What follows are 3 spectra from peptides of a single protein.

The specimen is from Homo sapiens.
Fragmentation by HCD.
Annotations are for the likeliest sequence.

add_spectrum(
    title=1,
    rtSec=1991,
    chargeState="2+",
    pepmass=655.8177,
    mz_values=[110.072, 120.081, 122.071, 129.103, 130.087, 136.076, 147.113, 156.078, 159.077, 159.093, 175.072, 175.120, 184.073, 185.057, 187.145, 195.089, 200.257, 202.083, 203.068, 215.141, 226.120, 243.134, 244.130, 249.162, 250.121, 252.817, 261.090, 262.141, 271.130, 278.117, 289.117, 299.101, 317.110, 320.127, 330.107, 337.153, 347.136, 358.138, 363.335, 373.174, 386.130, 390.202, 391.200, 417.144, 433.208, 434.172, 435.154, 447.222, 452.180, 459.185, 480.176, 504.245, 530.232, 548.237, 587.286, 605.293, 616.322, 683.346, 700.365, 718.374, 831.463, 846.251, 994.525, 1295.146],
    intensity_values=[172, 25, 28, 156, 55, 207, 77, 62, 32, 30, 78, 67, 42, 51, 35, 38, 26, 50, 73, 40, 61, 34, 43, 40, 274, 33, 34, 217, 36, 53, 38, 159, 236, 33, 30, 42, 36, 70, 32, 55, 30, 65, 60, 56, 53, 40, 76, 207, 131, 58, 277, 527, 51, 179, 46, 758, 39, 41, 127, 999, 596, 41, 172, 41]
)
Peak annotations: 129.103 = y1-H2O | 130.087 = y1-NH3 | 136.076 = immonium Y | 147.113 = y1 | 159.077 = internal-TG | 175.072 = a2 | 184.073 = internal-SN-H2O | 185.057 = b2-H2O | 187.145 = internal-LT-CO | 202.083 = internal-SN | 203.068 = b2 | 215.141 = internal-LT | 244.130 = y2-H2O | 250.121 = internal-NY-CO | 262.141 = y2 | 278.117 = internal-NY | 289.117 = a3 | 299.101 = b3-H2O | 317.110 = b3 | 358.138 = internal-GGQD | 373.174 = y3-NH3 | 390.202 = y3 | 391.200 = internal-NYL | 447.222 = y4 | 452.180 = a4 | 480.176 = b4 | 504.245 = y5 | 587.286 = y6-H2O | 605.293 = y6 | 700.365 = y7-H2O | 718.374 = y7 | 831.463 = y8 | 994.525 = y9
Candidates, best first:
1. DSNYLLTGGQDK (very strong)

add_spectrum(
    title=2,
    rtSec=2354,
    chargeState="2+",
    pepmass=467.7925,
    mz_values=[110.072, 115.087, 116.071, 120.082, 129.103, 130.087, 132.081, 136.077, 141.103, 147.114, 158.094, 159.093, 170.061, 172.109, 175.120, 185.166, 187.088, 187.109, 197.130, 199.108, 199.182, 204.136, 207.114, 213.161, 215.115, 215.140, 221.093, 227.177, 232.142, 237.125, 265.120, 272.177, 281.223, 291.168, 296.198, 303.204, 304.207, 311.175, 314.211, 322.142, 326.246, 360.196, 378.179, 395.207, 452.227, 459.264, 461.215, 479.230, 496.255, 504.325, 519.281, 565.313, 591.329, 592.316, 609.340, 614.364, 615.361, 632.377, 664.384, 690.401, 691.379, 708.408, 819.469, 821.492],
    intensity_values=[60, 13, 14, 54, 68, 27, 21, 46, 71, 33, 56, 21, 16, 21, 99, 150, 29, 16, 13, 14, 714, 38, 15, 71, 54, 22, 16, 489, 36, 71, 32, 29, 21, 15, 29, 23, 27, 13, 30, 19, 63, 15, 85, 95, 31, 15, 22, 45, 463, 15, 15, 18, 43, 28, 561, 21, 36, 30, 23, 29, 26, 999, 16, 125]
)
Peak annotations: 136.077 = immonium Y | 158.094 = y1-NH3 | 175.120 = y1 | 185.166 = internal-LV-CO | 197.130 = internal-IT-H2O | 199.182 = a2 | 213.161 = internal-LV | 215.115 = y2-NH3 | 215.140 = internal-IT | 221.093 = internal-YG | 227.177 = b2 | 232.142 = y2 | 237.125 = internal-TY-CO | 265.120 = internal-TY | 296.198 = internal-VIT-H2O | 314.211 = internal-VIT | 322.142 = internal-TYG | 326.246 = b3 | 378.179 = y3-NH3 | 395.207 = y3 | 479.230 = y4-NH3 | 496.255 = y4 | 591.329 = y5-H2O | 592.316 = y5-NH3 | 609.340 = y5 | 690.401 = y6-H2O | 691.379 = y6-NH3 | 708.408 = y6 | 821.492 = y7
Candidates, best first:
1. ILVITYGR (very strong)

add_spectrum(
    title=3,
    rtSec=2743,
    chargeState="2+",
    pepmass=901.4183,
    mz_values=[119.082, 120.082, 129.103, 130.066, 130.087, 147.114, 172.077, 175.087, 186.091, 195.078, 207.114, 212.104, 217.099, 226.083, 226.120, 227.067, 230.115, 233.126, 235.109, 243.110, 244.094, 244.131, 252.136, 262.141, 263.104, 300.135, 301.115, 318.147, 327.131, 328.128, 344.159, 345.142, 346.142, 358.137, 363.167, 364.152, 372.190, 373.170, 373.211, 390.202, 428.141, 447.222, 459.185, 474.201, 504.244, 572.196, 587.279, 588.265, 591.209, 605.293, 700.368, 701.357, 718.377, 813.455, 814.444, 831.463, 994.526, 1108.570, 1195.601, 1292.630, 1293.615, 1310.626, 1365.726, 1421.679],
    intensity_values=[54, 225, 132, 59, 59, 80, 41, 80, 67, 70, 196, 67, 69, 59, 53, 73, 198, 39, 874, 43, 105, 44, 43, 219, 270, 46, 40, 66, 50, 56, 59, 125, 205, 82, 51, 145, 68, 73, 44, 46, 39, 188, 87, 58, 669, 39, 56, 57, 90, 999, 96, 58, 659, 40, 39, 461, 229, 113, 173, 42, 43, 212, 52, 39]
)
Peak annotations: 120.082 = immonium F | 129.103 = y1-H2O | 130.087 = y1-NH3 | 147.114 = y1 | 212.104 = internal-TQ-H2O | 230.115 = internal-TQ | 235.109 = a2 | 243.110 = internal-GGQ | 244.094 = internal-QD | 244.131 = y2-H2O | 262.141 = y2 | 263.104 = b2 | 301.115 = internal-GQD | 327.131 = internal-TQD-H2O | 344.159 = internal-TGGQ | 345.142 = internal-TQD | 346.142 = b3-H2O | 358.137 = internal-GGQD | 364.152 = b3 | 372.190 = y3-H2O | 373.170 = y3-NH3 | 390.202 = y3 | 447.222 = y4 | 474.201 = b4-H2O | 504.244 = y5 | 587.279 = y6-H2O | 588.265 = y6-NH3 | 605.293 = y6 | 700.368 = y7-H2O | 701.357 = y7-NH3 | 718.377 = y7 | 813.455 = y8-H2O | 831.463 = y8 | 994.526 = y9 | 1108.570 = y10 | 1195.601 = y11 | 1292.630 = y12-H2O | 1310.626 = y12
Candidates, best first:
1. DFTQDSNYLLTGGQDK (very strong)

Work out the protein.
Serine-threonine kinase receptor-associated protein (STRAP, Q9Y3F4).

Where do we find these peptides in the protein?
DFTQDSNYLLTGGQDK (107-122), DSNYLLTGGQDK (111-122), ILVITYGR (197-204).

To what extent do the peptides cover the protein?
7% of the sequence (24 out of 350 residues).